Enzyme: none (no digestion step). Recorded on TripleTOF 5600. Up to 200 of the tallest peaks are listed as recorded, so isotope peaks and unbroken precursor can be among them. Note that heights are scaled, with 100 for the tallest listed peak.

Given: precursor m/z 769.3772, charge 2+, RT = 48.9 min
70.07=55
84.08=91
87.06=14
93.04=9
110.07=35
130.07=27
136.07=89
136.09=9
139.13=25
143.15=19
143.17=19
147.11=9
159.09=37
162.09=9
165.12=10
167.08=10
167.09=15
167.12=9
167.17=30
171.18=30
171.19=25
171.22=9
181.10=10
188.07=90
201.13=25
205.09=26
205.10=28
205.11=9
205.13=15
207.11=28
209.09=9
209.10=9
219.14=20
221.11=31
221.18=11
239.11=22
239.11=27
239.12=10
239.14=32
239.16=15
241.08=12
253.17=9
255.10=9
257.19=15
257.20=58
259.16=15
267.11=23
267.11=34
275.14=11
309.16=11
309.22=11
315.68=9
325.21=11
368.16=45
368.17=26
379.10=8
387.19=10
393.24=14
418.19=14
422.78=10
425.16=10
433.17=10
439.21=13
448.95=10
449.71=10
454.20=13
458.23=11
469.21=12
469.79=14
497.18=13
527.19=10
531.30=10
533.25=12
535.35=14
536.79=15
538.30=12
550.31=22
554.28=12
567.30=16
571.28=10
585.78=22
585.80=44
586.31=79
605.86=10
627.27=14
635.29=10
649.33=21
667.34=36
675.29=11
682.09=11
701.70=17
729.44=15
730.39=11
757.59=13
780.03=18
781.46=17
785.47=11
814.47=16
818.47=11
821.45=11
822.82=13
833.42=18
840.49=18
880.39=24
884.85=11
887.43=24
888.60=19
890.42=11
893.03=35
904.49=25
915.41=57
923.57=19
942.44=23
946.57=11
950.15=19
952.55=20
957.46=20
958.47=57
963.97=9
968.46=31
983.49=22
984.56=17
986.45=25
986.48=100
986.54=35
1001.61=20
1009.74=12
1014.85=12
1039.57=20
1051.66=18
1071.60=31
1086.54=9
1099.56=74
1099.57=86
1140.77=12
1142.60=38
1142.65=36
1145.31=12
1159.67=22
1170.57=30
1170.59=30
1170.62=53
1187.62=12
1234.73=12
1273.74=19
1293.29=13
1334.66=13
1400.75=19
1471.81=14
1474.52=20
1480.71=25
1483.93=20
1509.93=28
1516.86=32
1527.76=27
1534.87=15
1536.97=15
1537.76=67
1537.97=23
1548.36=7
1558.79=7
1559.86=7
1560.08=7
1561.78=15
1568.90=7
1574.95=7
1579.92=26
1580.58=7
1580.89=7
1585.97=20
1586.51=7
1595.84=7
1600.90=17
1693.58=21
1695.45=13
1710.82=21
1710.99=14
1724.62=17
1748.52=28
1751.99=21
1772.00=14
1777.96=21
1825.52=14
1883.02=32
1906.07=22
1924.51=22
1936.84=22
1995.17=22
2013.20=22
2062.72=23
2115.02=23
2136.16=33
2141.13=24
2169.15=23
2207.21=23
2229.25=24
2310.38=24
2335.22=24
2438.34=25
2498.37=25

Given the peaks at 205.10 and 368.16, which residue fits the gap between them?
Peak-to-peak difference 163.06; matches tyrosine (Y), residue mass 163.06.

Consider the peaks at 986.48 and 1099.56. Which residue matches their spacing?
Here the gap is 113.08, a match for leucine or isoleucine (L/I) with its residue mass of 113.08.

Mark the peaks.
205.10 = y_1, 368.16 = y_2, 887.43 = y_7, 267.11 = b_2, 458.23 = b_7(2+), 986.48 = b_8, 1099.56 = b_9, 1170.59 = b_10, 585.80 = b_10(2+), 667.34 = b_11(2+), 571.28 = y_9-NH3(2+), 449.71 = b_7-NH3(2+), 968.46 = b_8-H2O, 239.11 = a_2, 1142.60 = a_10, 1537.76 = parent, 110.07 = imm(H), 136.07 = imm(Y), 159.09 = imm(W)

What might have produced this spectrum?
HEIDRYTAIAYW (very high)

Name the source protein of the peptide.
HLA class II histocompatibility antigen, DM alpha chain (HLA-DMA, P28067), residues 206 to 217.